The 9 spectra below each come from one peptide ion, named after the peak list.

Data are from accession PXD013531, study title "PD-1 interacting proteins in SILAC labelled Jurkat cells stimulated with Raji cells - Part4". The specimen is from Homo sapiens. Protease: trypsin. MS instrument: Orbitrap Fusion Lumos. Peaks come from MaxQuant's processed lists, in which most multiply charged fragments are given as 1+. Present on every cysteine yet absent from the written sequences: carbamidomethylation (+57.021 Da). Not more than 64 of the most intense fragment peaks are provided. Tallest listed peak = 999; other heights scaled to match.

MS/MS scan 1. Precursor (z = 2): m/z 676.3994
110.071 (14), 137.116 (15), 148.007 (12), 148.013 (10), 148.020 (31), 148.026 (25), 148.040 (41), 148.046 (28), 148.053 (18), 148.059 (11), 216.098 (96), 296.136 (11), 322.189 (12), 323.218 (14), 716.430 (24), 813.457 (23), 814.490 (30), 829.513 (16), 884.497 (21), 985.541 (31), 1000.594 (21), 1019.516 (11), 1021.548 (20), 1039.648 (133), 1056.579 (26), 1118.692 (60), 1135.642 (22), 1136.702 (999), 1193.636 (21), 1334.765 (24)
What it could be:
- TNPPLIQEK(+8.01)PAK(+8.01) (90%)
Mods: a heavy SILAC label on K9 and a heavy SILAC label on K12; Chemical formula: C48[13C]12H102N12[15N]4O18; Theoretical neutral mass: 1350.7842 Da; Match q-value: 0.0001
Peak identities:
110.071 14 unassigned
137.116 15 y(1)-H2O
148.007 12 unassigned
148.013 10 unassigned
148.020 31 unassigned
148.026 25 unassigned
148.040 41 unassigned
148.046 28 unassigned
148.053 18 unassigned
148.059 11 unassigned
216.098 96 b(2)
296.136 11 unassigned
322.189 12 unassigned
323.218 14 y(3)
716.430 24 y(6)
813.457 23 unassigned
814.490 30 unassigned
829.513 16 y(7)
884.497 21 unassigned
985.541 31 unassigned
1000.594 21 unassigned
1019.516 11 unassigned
1021.548 20 unassigned
1039.648 133 y(9)
1056.579 26 unassigned
1118.692 60 y(10)-H2O
1135.642 22 unassigned
1136.702 999 y(10)
1193.636 21 unassigned
1334.765 24 unassigned

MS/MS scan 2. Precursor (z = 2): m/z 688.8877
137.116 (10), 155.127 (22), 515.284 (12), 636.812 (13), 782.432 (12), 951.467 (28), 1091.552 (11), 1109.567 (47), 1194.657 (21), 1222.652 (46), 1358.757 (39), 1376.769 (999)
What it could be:
- ISVR(+10.01)EPMQTGIK(+8.01) (90%)
Mods: a heavy SILAC label on R4 and a heavy SILAC label on K12; Chemical formula: C46[13C]12H103N11[15N]6O18S; Theoretical neutral mass: 1375.7612 Da; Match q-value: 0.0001
Peak identities:
137.116 10 y(1)-H2O
155.127 22 y(1)
515.284 12 unassigned
636.812 13 unassigned
782.432 12 y(7)
951.467 28 unassigned
1091.552 11 b(10)-H2O
1109.567 47 b(10)
1194.657 21 a(11)
1222.652 46 b(11)
1358.757 39 unassigned
1376.769 999 prec

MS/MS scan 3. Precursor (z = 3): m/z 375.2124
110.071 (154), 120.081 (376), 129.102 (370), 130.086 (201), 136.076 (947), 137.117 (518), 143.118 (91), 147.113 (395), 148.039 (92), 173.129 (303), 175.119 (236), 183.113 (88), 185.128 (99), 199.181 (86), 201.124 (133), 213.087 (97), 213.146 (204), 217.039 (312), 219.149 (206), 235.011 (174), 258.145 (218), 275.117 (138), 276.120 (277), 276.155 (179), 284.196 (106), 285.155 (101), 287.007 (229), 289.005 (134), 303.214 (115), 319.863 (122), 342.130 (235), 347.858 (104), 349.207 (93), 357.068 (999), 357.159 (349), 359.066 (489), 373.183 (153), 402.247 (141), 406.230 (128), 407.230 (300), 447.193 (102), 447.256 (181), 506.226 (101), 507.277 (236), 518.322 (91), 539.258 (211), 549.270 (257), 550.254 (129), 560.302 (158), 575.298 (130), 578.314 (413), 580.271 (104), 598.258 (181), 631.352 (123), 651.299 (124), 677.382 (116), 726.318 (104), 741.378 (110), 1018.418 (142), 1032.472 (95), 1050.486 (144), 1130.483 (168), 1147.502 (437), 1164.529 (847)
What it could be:
- YK(+8.01)FVATGHGK(+8.01) (85%)
Mods: a heavy SILAC label on K2 and a heavy SILAC label on K10; Chemical formula: C40[13C]12H78N10[15N]4O13; Theoretical neutral mass: 1122.6157 Da; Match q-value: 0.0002
Peak identities:
110.071 154 imm(H)
120.081 376 imm(F)
129.102 370 unassigned
130.086 201 unassigned
136.076 947 imm(Y)
137.117 518 y(1)-H2O
143.118 91 unassigned
147.113 395 unassigned
148.039 92 unassigned
173.129 303 unassigned
175.119 236 unassigned
183.113 88 unassigned
185.128 99 unassigned
199.181 86 unassigned
201.124 133 unassigned
213.087 97 unassigned
213.146 204 unassigned
217.039 312 unassigned
219.149 206 unassigned
235.011 174 unassigned
258.145 218 unassigned
275.117 138 unassigned
276.120 277 unassigned
276.155 179 unassigned
284.196 106 unassigned
285.155 101 unassigned
287.007 229 unassigned
289.005 134 unassigned
303.214 115 unassigned
319.863 122 unassigned
342.130 235 unassigned
347.858 104 unassigned
349.207 93 y(3)
357.068 999 unassigned
357.159 349 unassigned
359.066 489 unassigned
373.183 153 unassigned
402.247 141 unassigned
406.230 128 y(4)
407.230 300 unassigned
447.193 102 unassigned
447.256 181 unassigned
506.226 101 unassigned
507.277 236 y(5)
518.322 91 unassigned
539.258 211 unassigned
549.270 257 unassigned
550.254 129 unassigned
560.302 158 y(6)-H2O
575.298 130 unassigned
578.314 413 y(6)
580.271 104 unassigned
598.258 181 unassigned
631.352 123 unassigned
651.299 124 unassigned
677.382 116 y(7)
726.318 104 unassigned
741.378 110 unassigned
1018.418 142 unassigned
1032.472 95 unassigned
1050.486 144 unassigned
1130.483 168 unassigned
1147.502 437 unassigned
1164.529 847 unassigned

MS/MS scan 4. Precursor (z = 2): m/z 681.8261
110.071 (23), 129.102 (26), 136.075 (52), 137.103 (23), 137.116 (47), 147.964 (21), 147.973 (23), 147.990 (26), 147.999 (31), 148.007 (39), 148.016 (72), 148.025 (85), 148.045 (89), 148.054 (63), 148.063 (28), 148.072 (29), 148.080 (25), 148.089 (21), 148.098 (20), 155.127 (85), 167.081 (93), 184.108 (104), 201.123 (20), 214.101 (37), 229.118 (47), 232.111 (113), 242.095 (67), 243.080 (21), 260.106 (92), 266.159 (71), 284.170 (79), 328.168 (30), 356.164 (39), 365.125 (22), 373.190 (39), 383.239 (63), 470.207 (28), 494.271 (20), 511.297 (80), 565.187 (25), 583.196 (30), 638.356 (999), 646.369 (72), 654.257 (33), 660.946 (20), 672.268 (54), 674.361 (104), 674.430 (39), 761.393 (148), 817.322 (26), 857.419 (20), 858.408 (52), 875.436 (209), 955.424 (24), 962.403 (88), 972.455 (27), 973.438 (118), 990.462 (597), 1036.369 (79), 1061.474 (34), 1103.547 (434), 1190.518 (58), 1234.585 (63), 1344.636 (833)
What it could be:
- QMIDNSYQVEK(+8.01) (99%)
Mods: a heavy SILAC label on K11; Chemical formula: C51[13C]6H91N13[15N]2O21S; Theoretical neutral mass: 1361.6377 Da; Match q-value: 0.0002
Peak identities:
110.071 23 unassigned
129.102 26 unassigned
136.075 52 imm(Y)
137.103 23 unassigned
137.116 47 y(1)-H2O
147.964 21 unassigned
147.973 23 unassigned
147.990 26 unassigned
147.999 31 unassigned
148.007 39 unassigned
148.016 72 unassigned
148.025 85 unassigned
148.045 89 unassigned
148.054 63 unassigned
148.063 28 unassigned
148.072 29 unassigned
148.080 25 unassigned
148.089 21 unassigned
148.098 20 unassigned
155.127 85 y(1)
167.081 93 unassigned
184.108 104 unassigned
201.123 20 internal ID-CO
214.101 37 unassigned
229.118 47 internal ID
232.111 113 a(2)
242.095 67 b(2)-H2O
243.080 21 b(2)-NH3
260.106 92 b(2)
266.159 71 y(2)-H2O
284.170 79 y(2)
328.168 30 unassigned
356.164 39 b(3)-NH3
365.125 22 unassigned
373.190 39 b(3)
383.239 63 y(3)
470.207 28 b(4)-H2O
494.271 20 y(4)-NH3
511.297 80 y(4)
565.187 25 unassigned
583.196 30 unassigned
638.356 999 unassigned
646.369 72 unassigned
654.257 33 unassigned
660.946 20 unassigned
672.268 54 b(6)-NH3
674.361 104 y(5)
674.430 39 unassigned
761.393 148 y(6)
817.322 26 unassigned
857.419 20 y(7)-H2O
858.408 52 y(7)-NH3
875.436 209 y(7)
955.424 24 unassigned
962.403 88 b(8)-H2O
972.455 27 y(8)-H2O
973.438 118 y(8)-NH3
990.462 597 y(8)
1036.369 79 unassigned
1061.474 34 b(9)-H2O
1103.547 434 y(9)
1190.518 58 b(10)-H2O
1234.585 63 y(10)
1344.636 833 unassigned

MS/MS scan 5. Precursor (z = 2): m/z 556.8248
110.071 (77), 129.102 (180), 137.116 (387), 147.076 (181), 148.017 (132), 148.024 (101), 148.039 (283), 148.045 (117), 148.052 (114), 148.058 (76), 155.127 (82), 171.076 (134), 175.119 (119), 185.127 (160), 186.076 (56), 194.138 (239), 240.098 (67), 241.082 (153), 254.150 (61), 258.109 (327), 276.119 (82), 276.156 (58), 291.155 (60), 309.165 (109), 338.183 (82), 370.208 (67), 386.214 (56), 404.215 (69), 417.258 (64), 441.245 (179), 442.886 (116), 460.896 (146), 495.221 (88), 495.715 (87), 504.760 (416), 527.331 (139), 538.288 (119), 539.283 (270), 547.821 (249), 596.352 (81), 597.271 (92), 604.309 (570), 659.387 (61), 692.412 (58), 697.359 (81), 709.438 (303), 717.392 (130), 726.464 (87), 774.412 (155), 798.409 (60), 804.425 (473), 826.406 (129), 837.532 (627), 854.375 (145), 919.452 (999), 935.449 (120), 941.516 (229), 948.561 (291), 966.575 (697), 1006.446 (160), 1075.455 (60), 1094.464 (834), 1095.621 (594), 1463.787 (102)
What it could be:
- QTRPILKEQ (98%)
Mods: none; Chemical formula: C48H85N15O15; Theoretical neutral mass: 1111.6350 Da; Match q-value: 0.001
Peak identities:
110.071 77 unassigned
129.102 180 unassigned
137.116 387 unassigned
147.076 181 y(1)
148.017 132 unassigned
148.024 101 unassigned
148.039 283 unassigned
148.045 117 unassigned
148.052 114 unassigned
148.058 76 unassigned
155.127 82 unassigned
171.076 134 unassigned
175.119 119 unassigned
185.127 160 unassigned
186.076 56 unassigned
194.138 239 unassigned
240.098 67 unassigned
241.082 153 unassigned
254.150 61 unassigned
258.109 327 y(2)-H2O
276.119 82 y(2)
276.156 58 unassigned
291.155 60 unassigned
309.165 109 unassigned
338.183 82 unassigned
370.208 67 unassigned
386.214 56 b(3)
404.215 69 y(3)
417.258 64 unassigned
441.245 179 unassigned
442.886 116 unassigned
460.896 146 unassigned
495.221 88 unassigned
495.715 87 unassigned
504.760 416 unassigned
527.331 139 unassigned
538.288 119 unassigned
539.283 270 unassigned
547.821 249 prec-H2O++
596.352 81 b(5)
597.271 92 unassigned
604.309 570 unassigned
659.387 61 unassigned
692.412 58 b(6)-NH3
697.359 81 unassigned
709.438 303 b(6)
717.392 130 unassigned
726.464 87 unassigned
774.412 155 unassigned
798.409 60 unassigned
804.425 473 unassigned
826.406 129 unassigned
837.532 627 b(7)
854.375 145 unassigned
919.452 999 unassigned
935.449 120 unassigned
941.516 229 unassigned
948.561 291 b(8)-H2O
966.575 697 b(8)
1006.446 160 unassigned
1075.455 60 unassigned
1094.464 834 unassigned
1095.621 594 unassigned
1463.787 102 unassigned

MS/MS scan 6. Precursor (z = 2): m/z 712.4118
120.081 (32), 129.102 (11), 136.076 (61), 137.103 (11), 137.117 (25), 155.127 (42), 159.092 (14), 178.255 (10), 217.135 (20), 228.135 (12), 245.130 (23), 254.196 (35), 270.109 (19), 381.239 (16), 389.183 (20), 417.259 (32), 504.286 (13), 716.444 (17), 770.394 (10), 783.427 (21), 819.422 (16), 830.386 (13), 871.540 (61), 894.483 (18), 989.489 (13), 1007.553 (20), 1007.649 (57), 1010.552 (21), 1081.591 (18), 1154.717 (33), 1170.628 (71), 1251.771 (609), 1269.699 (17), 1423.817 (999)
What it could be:
- GDPFK(+8.01)DIILYVK(+8.01) (99%)
Mods: a heavy SILAC label on K5 and a heavy SILAC label on K12; Chemical formula: C56[13C]12H106N10[15N]4O18; Theoretical neutral mass: 1422.8094 Da; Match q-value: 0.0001
Peak identities:
120.081 32 imm(F)
129.102 11 unassigned
136.076 61 imm(Y)
137.103 11 unassigned
137.117 25 y(1)-H2O
155.127 42 y(1)
159.092 14 unassigned
178.255 10 unassigned
217.135 20 internal PF-CO
228.135 12 unassigned
245.130 23 internal PF
254.196 35 y(2)
270.109 19 b(3)
381.239 16 internal PFK(+8.01)
389.183 20 unassigned
417.259 32 y(3)
504.286 13 b(9)++
716.444 17 unassigned
770.394 10 unassigned
783.427 21 unassigned
819.422 16 unassigned
830.386 13 unassigned
871.540 61 y(7)
894.483 18 b(8)
989.489 13 unassigned
1007.553 20 unassigned
1007.649 57 y(8)
1010.552 21 unassigned
1081.591 18 unassigned
1154.717 33 y(9)
1170.628 71 b(10)
1251.771 609 y(10)
1269.699 17 b(11)
1423.817 999 prec

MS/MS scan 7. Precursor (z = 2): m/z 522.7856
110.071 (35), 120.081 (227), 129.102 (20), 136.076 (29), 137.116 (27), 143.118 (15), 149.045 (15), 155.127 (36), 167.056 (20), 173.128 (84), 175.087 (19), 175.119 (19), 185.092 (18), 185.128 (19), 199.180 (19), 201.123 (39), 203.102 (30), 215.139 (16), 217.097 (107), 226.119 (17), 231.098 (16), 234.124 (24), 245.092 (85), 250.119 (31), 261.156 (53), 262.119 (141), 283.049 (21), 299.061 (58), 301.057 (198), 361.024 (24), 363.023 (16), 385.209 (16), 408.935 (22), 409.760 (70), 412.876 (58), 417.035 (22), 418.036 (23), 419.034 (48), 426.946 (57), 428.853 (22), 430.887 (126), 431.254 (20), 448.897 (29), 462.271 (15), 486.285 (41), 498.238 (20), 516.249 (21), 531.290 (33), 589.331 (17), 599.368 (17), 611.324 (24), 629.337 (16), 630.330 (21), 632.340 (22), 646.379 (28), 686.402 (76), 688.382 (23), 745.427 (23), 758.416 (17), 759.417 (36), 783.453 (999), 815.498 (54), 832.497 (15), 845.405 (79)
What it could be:
- FNPSISMIK(+8.01) (99%)
Mods: a heavy SILAC label on K9; Chemical formula: C41[13C]6H77N9[15N]2O13S; Theoretical neutral mass: 1043.5565 Da; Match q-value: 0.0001
Peak identities:
110.071 35 unassigned
120.081 227 imm(F)
129.102 20 unassigned
136.076 29 unassigned
137.116 27 y(1)-H2O
143.118 15 unassigned
149.045 15 unassigned
155.127 36 y(1)
167.056 20 unassigned
173.128 84 internal SI-CO
175.087 19 unassigned
175.119 19 unassigned
185.092 18 internal PS
185.128 19 unassigned
199.180 19 unassigned
201.123 39 internal SI
203.102 30 unassigned
215.139 16 unassigned
217.097 107 unassigned
226.119 17 unassigned
231.098 16 unassigned
234.124 24 a(2)
245.092 85 b(2)-NH3
250.119 31 unassigned
261.156 53 unassigned
262.119 141 b(2)
283.049 21 unassigned
299.061 58 unassigned
301.057 198 unassigned
361.024 24 unassigned
363.023 16 unassigned
385.209 16 internal PSIS
408.935 22 unassigned
409.760 70 unassigned
412.876 58 unassigned
417.035 22 unassigned
418.036 23 unassigned
419.034 48 unassigned
426.946 57 unassigned
428.853 22 unassigned
430.887 126 unassigned
431.254 20 unassigned
448.897 29 unassigned
462.271 15 unassigned
486.285 41 y(4)
498.238 20 unassigned
516.249 21 internal PSISM
531.290 33 unassigned
589.331 17 unassigned
599.368 17 y(5)
611.324 24 unassigned
629.337 16 internal PSISMI
630.330 21 unassigned
632.340 22 unassigned
646.379 28 unassigned
686.402 76 y(6)
688.382 23 unassigned
745.427 23 unassigned
758.416 17 unassigned
759.417 36 unassigned
783.453 999 y(7)
815.498 54 unassigned
832.497 15 unassigned
845.405 79 unassigned

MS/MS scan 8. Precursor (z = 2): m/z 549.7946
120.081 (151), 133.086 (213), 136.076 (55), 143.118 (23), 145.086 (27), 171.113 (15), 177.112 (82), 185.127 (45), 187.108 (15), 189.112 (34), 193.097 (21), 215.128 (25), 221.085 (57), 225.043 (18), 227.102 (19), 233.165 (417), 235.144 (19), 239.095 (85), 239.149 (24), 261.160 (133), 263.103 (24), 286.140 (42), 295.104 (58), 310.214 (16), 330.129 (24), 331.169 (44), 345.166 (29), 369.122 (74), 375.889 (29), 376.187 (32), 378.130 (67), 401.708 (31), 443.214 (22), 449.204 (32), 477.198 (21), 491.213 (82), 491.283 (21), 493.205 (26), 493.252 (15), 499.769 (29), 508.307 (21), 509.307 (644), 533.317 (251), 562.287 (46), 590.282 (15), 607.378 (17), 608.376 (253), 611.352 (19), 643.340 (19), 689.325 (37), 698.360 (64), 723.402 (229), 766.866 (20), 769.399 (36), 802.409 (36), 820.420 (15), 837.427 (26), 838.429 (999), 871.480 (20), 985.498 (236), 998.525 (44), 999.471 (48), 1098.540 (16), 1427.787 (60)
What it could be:
- LFDDVPQVR(+10.01) (99%)
Mods: a heavy SILAC label on R9; Chemical formula: C43[13C]6H77N9[15N]4O15; Theoretical neutral mass: 1097.5745 Da; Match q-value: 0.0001
Peak identities:
120.081 151 imm(F)
133.086 213 unassigned
136.076 55 unassigned
143.118 23 unassigned
145.086 27 unassigned
171.113 15 unassigned
177.112 82 unassigned
185.127 45 y(1)
187.108 15 unassigned
189.112 34 unassigned
193.097 21 unassigned
215.128 25 unassigned
221.085 57 unassigned
225.043 18 unassigned
227.102 19 unassigned
233.165 417 a(2)
235.144 19 unassigned
239.095 85 unassigned
239.149 24 unassigned
261.160 133 b(2)
263.103 24 internal FD
286.140 42 unassigned
295.104 58 unassigned
310.214 16 unassigned
330.129 24 internal DDV
331.169 44 unassigned
345.166 29 unassigned
369.122 74 unassigned
375.889 29 unassigned
376.187 32 b(3)
378.130 67 internal FDD
401.708 31 unassigned
443.214 22 unassigned
449.204 32 unassigned
477.198 21 internal FDDV
491.213 82 b(4)
491.283 21 unassigned
493.205 26 unassigned
493.252 15 y(8)++
499.769 29 unassigned
508.307 21 unassigned
509.307 644 y(4)
533.317 251 unassigned
562.287 46 a(5)
590.282 15 b(5)
607.378 17 unassigned
608.376 253 y(5)
611.352 19 unassigned
643.340 19 unassigned
689.325 37 unassigned
698.360 64 unassigned
723.402 229 y(6)
766.866 20 unassigned
769.399 36 unassigned
802.409 36 unassigned
820.420 15 y(7)-H2O
837.427 26 unassigned
838.429 999 y(7)
871.480 20 unassigned
985.498 236 y(8)
998.525 44 unassigned
999.471 48 unassigned
1098.540 16 unassigned
1427.787 60 unassigned

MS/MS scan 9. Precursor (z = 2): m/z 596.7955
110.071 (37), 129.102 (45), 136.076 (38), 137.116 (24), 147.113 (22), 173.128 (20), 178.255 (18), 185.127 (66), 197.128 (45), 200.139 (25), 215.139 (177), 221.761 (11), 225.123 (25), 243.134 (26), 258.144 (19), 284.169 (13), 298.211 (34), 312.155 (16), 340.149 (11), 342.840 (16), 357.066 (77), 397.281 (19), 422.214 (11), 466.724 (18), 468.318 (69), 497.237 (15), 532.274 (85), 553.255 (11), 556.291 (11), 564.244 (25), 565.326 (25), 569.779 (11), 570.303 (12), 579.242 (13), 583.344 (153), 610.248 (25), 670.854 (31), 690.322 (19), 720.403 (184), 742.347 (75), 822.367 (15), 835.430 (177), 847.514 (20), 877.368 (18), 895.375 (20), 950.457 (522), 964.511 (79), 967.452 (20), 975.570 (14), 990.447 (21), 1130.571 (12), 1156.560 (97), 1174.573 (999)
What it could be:
- EIDDHDAVLR(+10.01) (99%)
Mods: a heavy SILAC label on R10; Chemical formula: C43[13C]6H79N11[15N]4O19; Theoretical neutral mass: 1191.5759 Da; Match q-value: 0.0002
Peak identities:
110.071 37 imm(H)
129.102 45 unassigned
136.076 38 unassigned
137.116 24 unassigned
147.113 22 unassigned
173.128 20 unassigned
178.255 18 unassigned
185.127 66 y(1)
197.128 45 unassigned
200.139 25 unassigned
215.139 177 a(2)
221.761 11 unassigned
225.123 25 b(2)-H2O
243.134 26 b(2)
258.144 19 unassigned
284.169 13 unassigned
298.211 34 y(2)
312.155 16 unassigned
340.149 11 b(3)-H2O
342.840 16 unassigned
357.066 77 unassigned
397.281 19 y(3)
422.214 11 unassigned
466.724 18 y(8)-H2O++
468.318 69 y(4)
497.237 15 unassigned
532.274 85 y(9)++
553.255 11 unassigned
556.291 11 unassigned
564.244 25 unassigned
565.326 25 unassigned
569.779 11 unassigned
570.303 12 unassigned
579.242 13 unassigned
583.344 153 y(5)
610.248 25 b(5)
670.854 31 unassigned
690.322 19 unassigned
720.403 184 y(6)
742.347 75 unassigned
822.367 15 unassigned
835.430 177 y(7)
847.514 20 unassigned
877.368 18 b(8)-H2O
895.375 20 b(8)
950.457 522 y(8)
964.511 79 unassigned
967.452 20 unassigned
975.570 14 unassigned
990.447 21 b(9)-H2O
1130.571 12 unassigned
1156.560 97 unassigned
1174.573 999 unassigned